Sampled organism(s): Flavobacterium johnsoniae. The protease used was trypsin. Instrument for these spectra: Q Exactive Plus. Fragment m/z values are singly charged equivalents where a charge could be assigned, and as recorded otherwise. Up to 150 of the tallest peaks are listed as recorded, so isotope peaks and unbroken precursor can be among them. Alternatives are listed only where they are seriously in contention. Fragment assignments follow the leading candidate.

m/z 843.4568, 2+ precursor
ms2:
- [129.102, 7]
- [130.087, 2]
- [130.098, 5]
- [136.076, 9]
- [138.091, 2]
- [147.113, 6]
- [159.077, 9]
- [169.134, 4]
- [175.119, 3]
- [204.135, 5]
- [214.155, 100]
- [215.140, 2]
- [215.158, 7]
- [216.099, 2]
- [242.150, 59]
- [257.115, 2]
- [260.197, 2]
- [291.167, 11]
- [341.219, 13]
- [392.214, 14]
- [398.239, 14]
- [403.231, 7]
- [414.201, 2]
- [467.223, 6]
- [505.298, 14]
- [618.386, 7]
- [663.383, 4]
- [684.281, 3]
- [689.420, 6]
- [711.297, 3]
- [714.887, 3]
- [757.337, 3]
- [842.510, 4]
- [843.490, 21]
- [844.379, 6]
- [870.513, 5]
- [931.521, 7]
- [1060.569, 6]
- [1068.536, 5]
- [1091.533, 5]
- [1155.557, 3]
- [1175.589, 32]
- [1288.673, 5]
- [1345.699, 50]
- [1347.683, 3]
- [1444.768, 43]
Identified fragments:
147.113	y1 +K
204.135	y2 +G
291.167	y3 +S
392.214	y4 +T
505.298	y5 +L
618.386	y6 +L
689.420	y7 +A
931.521	y9 +NQ
1060.569	y10 +E
1175.589	y11 +D
1288.673	y12 +I
1345.699	y13 +G
1444.768	y14 +V
242.150	b2 +[Carbamidomethyl]-AI
341.219	b3 +V
398.239	b4 +G
1068.536	b10
129.102	y1-H2O
130.087	y1-NH3
214.155	a2
215.140	internal LT
215.158	a2+i
Proposed peptide: [Carbamidomethyl]-AIVGIDENQALLTSGK [likely]
Measured neutral mass: 1684.899 Da